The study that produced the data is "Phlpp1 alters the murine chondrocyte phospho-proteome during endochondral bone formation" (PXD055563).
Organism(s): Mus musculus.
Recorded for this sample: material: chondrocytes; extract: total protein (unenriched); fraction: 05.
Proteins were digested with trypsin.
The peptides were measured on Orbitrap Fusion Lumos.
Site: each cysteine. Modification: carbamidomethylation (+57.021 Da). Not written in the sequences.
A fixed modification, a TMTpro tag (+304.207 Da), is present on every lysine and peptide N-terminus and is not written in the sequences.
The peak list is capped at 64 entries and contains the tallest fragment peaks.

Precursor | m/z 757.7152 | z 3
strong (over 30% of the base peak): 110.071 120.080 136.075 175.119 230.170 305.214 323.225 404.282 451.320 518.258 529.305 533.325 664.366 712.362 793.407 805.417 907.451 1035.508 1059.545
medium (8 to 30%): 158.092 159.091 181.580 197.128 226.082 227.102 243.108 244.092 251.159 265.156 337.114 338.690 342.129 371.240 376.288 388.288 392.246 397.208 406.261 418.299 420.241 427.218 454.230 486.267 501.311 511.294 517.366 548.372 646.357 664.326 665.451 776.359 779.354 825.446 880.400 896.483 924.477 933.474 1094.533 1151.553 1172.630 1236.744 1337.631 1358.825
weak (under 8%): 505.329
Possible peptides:
1. VEMENQIYAIPEDIM[+15.9949]R - very high
Molecular formula: C92[13C]7H160N22[15N]2O32S2; Matched intensity: 50%; Bond coverage: 8 of 15; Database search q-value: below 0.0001
Annotation: 136.075 -> immonium Y, 158.092 -> y1-NH3, 175.119 -> y1, 305.214 -> whole tag, 342.129 -> internal PED, 371.240 -> y3-CH4SO, 376.288 -> a1, 404.282 -> b1, 486.267 -> y4-CH4SO, 505.329 -> a2, 533.325 -> b2, 646.357 -> b3-H2O, 664.366 -> b3, 712.362 -> y6-CH4SO, 776.359 -> y6, 793.407 -> b4, 825.446 -> y7-CH4SO, 896.483 -> y8-CH4SO, 907.451 -> b5, 1035.508 -> b6, 1059.545 -> y9-CH4SO, 1172.630 -> y10-CH4SO